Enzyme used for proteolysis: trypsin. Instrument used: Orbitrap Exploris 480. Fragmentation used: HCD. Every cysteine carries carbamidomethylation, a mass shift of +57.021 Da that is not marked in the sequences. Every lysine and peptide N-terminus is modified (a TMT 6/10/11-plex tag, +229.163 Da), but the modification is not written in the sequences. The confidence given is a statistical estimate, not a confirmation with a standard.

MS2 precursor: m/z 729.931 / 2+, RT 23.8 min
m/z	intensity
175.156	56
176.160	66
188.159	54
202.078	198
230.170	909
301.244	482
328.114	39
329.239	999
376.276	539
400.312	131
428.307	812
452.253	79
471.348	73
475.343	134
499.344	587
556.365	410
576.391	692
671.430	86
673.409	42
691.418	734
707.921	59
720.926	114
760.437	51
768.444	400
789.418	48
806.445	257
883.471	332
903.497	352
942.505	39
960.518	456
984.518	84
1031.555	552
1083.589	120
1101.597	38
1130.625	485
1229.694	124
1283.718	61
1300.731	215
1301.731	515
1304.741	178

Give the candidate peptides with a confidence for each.
- VVAGPN(+0.98)DTVK: 0.99

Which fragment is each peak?
y1 +K = 376.276, y2 +V = 475.343, y3 +T = 576.391, y4 +D = 691.418, y5 +N(+0.98) = 806.445, y6 +P = 903.497, y6++ = 452.253, y7 +G = 960.518, y8 +A = 1031.555, y9 +V = 1130.625, b1 +V = 329.239, b2 +V = 428.307, b3 +A = 499.344, b4 +G = 556.365, b6 +PN(+0.98) = 768.444, b7 +D = 883.471, b8 +T = 984.518, b9 +V = 1083.589, y4-H2O = 673.409, y5-NH3 = 789.418, y7-H2O = 942.505, a1 = 301.244, a2 = 400.312, a3 = 471.348, precursor-H2O++ = 720.926, int. PN(+0.98)D = 328.114, cleaved tag = 230.170

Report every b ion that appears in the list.
b1, b2, b3, b4, b6, b7, b8 and b9.

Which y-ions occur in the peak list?
y1, y2, y3, y4, y5, y6, y7, y8 and y9.

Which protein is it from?
Chaperone protein DnaK (dnaK, A0A0N0ZVN3, Chryseobacterium indologenes), residues 91 to 100.